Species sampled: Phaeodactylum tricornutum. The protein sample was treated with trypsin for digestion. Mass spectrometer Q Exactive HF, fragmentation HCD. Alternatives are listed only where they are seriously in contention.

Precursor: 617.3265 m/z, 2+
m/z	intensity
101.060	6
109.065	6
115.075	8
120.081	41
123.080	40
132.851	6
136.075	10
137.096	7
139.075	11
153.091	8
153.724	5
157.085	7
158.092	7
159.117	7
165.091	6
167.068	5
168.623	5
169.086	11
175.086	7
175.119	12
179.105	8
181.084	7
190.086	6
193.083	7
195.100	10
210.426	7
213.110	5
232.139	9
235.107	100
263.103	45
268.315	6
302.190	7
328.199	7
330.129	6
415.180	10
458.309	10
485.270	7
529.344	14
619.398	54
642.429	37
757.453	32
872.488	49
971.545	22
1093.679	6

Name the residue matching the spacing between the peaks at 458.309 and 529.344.
The match is alanine (A): gap 71.035, residue mass 71.037.

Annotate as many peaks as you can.
175.119 is y1 +R | 232.139 is y2 +G | 458.309 is y4 +LL | 529.344 is y5 +A | 642.429 is y6 +L | 757.453 is y7 +D | 872.488 is y8 +D | 971.545 is y9 +V | 263.103 is b2 +DF | 158.092 is y1-NH3 | 328.199 is y3-NH3 | 235.107 is a2 | 330.129 is internal VDD | 415.180 is internal DDLA | 120.081 is imm(F)

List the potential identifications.
DFVDDLALLGR (firm)

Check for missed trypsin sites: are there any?
None present.

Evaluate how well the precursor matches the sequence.
By calculation the m/z is 617.3273, which means an error of -1.3 ppm.

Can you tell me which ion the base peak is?
m/z 235.107 is labelled a2, which refers to the first 2 residues (DF), charge 1+, minus CO.

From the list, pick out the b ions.
b2.